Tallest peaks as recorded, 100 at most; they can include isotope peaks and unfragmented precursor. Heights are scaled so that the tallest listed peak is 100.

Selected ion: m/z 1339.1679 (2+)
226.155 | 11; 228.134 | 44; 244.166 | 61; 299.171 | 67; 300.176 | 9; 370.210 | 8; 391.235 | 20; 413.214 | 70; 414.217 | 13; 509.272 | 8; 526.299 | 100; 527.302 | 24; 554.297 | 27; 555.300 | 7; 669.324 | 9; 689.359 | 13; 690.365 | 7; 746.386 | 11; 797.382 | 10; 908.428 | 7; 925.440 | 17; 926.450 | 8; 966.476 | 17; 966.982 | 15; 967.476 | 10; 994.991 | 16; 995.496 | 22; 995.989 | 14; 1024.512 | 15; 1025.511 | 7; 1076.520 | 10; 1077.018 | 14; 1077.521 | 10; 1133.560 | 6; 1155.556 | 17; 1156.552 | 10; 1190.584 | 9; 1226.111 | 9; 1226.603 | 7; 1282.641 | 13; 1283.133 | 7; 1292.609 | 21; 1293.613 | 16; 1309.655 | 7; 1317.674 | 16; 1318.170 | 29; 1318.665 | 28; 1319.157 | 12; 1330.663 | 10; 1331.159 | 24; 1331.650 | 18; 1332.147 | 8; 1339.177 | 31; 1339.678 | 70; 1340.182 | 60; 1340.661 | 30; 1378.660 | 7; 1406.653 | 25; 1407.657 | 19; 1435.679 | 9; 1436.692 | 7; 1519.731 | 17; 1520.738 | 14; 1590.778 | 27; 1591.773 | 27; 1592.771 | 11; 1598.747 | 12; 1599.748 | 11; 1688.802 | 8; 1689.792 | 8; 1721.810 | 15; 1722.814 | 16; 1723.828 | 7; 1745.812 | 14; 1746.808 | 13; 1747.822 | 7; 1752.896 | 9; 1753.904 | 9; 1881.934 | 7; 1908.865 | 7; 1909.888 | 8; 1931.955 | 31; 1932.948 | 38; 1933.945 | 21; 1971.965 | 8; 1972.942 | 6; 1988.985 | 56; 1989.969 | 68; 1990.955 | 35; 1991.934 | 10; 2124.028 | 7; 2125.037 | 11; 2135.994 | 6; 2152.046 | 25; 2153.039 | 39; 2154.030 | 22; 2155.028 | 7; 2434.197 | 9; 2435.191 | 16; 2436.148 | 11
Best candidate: [Carbamyl]-AIANLYGPLMALNHMVQQDYFPK - 99%
Monoisotopic mass: 2676.3192 Da
Matched intensity: 69%
Protein match: Ran GTPase-activating protein 1 (RANGAP1, P46060)
Position in protein: 531-553
Observed mass: 2676.321 Da
Order taken from the database: A1-I2, P8-L9, P22-K23
Assigned peaks:
b5 526.299
b4 413.214
b3 299.171
y2 244.166
y17 1988.985
b2 228.134
y18 13C 2153.039
y16 13C 1932.948
y16 1931.955
y13 13C 1591.773
y13 1590.778
y4 554.297
y18 2152.046
y11 1406.653
precursor-NH3++ 13C 1331.159
b5 13C 527.302
y18 13C2 2154.030
y17++ 13C 995.496
y16 13C2 1933.945
y10 1292.609
y3 391.235
y11 13C 1407.657
precursor-NH3++ 13C2 1331.650
y7 925.440
y9 1155.556
y12 1519.731
y16++ 966.476
y14 13C 1722.814
y17++ 994.991
b21 13C 2435.191
y10 13C 1293.613
y16++ 13C 966.982
y14 1721.810
y8 1024.512
y12 13C 1520.738
y18++ 13C 1077.018
y17++ 13C2 995.989
b6 689.359
b4 13C 414.217
b19 13C 2125.037
y13 13C2 1592.771
b7 746.386
y2-H2O 226.155
precursor-NH3++ 1330.663
y6 797.382
y18++ 1076.520
y9 13C 1156.552
y16++ 13C2 967.476
y18++ 13C2 1077.521
b3 13C 300.176
b16 13C 1753.904
b16 1752.896
y5 669.324
b21 2434.197
y17-NH3 1971.965
precursor-NH3++ 13C3 1332.147
b5-NH3 509.272
y7 13C 926.450
y4 13C 555.300
y18 13C3 2155.028
y14 13C2 1723.828
y7-NH3 908.428
y8 13C 1025.511
b19 2124.028
b6 13C 690.365

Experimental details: The biological source of the sample is Homo sapiens. Experimental condition: strain: U2OS; treatment: hydroxyurea; time: 24 h; extract: His10-SUMO-2 conjugate purification (denaturing). Protease: trypsin. Tandem mass spectra were obtained by HCD.